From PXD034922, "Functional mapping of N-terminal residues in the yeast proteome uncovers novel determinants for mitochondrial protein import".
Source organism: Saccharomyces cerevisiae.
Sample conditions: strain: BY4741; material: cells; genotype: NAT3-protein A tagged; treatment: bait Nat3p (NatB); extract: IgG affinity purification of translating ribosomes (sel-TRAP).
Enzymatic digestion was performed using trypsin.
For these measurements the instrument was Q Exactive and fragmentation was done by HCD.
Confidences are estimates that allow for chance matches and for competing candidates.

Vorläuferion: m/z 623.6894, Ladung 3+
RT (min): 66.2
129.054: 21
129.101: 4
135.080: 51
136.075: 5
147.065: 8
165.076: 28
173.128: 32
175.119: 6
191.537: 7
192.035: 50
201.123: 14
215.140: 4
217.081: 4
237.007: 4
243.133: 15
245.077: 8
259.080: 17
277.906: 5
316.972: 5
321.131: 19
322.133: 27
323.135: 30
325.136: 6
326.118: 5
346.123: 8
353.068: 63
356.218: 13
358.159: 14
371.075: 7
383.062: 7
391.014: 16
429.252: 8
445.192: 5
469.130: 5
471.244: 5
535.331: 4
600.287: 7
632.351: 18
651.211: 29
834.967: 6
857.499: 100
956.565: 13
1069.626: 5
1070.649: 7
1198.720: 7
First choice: VTDEILELVPKPNVFR 0.90
Elemental formula: C86H141N21O25
Precursor mass error: +3.0 ppm
Intensity explained: 34%
Cleavages seen: 7 of 15
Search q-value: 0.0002
Protein: Poly(A) polymerase (PAP1, P29468)
Protein positions: 193-208
Taxon: Saccharomyces cerevisiae
Order taken from the database: V1-T2, D3-E4, I5-E7, P10-K11, P12-F15
Identified fragments: [(173.128, "a2"), (175.119, "y1"), (201.123, "b2"), (346.123, "internal TDE"), (356.218, "internal EIL"), (358.159, "internal DEI"), (429.252, "y7++"), (445.192, "b4"), (471.244, "internal DEIL"), (535.331, "y9++"), (632.351, "y5"), (834.967, "y14++"), (857.499, "y7"), (956.565, "y8")]